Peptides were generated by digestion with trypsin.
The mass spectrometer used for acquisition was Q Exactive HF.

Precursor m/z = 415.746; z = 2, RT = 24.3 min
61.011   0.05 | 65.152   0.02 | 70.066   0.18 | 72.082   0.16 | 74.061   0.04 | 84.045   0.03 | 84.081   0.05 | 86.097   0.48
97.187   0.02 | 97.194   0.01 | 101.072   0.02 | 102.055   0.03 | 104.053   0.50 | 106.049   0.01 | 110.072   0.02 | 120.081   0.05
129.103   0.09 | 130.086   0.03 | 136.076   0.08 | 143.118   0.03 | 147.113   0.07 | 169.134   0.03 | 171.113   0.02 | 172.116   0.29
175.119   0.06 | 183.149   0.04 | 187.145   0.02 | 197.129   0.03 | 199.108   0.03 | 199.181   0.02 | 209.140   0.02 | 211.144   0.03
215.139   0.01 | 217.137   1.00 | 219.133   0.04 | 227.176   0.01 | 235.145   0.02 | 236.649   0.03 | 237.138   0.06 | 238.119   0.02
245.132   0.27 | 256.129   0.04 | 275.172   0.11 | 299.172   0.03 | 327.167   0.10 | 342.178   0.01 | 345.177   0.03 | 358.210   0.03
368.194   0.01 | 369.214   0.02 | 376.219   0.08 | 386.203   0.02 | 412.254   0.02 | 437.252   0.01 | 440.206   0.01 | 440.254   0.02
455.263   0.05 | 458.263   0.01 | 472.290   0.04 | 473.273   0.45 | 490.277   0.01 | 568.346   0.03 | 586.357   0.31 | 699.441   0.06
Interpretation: MILPTGAK
Reliability: 0.99
Other possibilities: none close
Modified residues: none
Theoretical neutral mass: 829.4732 Da
Explained intensity: 75%
Bonds covered: 6 of 7
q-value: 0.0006
Measured neutral mass: 829.477 Da
Fragment ions: 147.113 [y1]; 275.172 [y3]; 376.219 [y4]; 473.273 [y5]; 237.138 [y5(2+)]; 586.357 [y6]; 699.441 [y7]; 245.132 [b2]; 129.103 [y1-18]; 130.086 [y1-17]; 358.210 [y4-18]; 568.346 [y6-18]; 217.137 [a2]; 171.113 [internal PT-28]; 183.149 [internal LP-28]; 199.108 [internal PT]; 199.181 [internal IL-28]; 211.144 [internal LP]; 227.176 [internal IL]; 238.119 [internal PTG-18]; 256.129 [internal PTG]; 327.167 [internal PTGA]; 369.214 [internal LPTG]; 70.066 [imm(P)]; 74.061 [imm(T)]; 84.081 [imm(K-17)]; 86.097 [imm(L/I)]; 104.053 [imm(M)]